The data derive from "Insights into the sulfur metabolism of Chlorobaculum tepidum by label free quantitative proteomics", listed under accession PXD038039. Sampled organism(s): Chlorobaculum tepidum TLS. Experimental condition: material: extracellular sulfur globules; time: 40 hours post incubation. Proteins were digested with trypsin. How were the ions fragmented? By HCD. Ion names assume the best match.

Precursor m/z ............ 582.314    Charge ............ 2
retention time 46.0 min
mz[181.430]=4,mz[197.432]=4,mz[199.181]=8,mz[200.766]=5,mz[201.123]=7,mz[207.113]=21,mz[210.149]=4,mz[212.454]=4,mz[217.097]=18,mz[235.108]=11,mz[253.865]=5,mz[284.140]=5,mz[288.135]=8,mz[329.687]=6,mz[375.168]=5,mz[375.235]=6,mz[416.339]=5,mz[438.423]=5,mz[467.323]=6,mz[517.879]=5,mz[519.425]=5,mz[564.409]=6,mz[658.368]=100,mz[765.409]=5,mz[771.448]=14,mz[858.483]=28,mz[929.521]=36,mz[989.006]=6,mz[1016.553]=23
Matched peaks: y5 = 658.368 | y8 = 929.521 | y7 = 858.483 | y9 = 1016.553 | a2 = 207.113 | b2-H2O = 217.097 | y6 = 771.448 | b2 = 235.108 | b3-H2O = 288.135 | internal-SL = 201.123 | y5^2 = 329.687 | y3 = 375.235 | internal-PW = 284.140 | b4-H2O = 375.168
Call: FSASLPWSLR [0.99]
Modifications: none
Formula: C55H82N14O14
Backbone bonds with an ion: 6 of 9
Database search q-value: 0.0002
Neutral mass: 1162.613 Da